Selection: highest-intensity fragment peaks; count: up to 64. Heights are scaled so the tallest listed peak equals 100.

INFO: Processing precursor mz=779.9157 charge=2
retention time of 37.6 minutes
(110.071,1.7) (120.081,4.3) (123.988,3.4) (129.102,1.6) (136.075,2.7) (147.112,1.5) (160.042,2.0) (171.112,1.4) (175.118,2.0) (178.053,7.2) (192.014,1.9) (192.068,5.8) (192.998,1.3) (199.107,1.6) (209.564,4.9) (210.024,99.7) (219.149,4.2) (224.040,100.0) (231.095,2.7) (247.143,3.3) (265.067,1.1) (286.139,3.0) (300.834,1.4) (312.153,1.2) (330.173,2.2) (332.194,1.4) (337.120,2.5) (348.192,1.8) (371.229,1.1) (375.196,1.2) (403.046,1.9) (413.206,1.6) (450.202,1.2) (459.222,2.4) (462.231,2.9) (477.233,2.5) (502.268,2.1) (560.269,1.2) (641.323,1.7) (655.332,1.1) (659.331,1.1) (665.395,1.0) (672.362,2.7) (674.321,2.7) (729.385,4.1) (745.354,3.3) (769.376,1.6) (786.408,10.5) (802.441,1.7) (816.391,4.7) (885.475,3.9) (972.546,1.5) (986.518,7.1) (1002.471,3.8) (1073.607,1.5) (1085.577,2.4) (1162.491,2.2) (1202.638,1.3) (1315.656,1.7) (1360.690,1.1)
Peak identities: 110.071 = Imm-H, 136.075 = Imm-Y, 171.112 = a2, 175.118 = y1, 199.107 = b2, 286.139 = b3, 665.395 = y5, 729.385 = y13 2+, 972.546 = y8, 1073.607 = y9, 1202.638 = y10
Candidate: TPSAETGLHTLIYR
Conf.: 0.45
Alternative assignments: TPSAETGLHTLLYR (prob. 0.45)
Mass alone cannot separate the I and L versions.
Measured neutral mass: 1557.817 Da

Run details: Proteins were proteolysed with trypsin. Instrument = Q Exactive HF.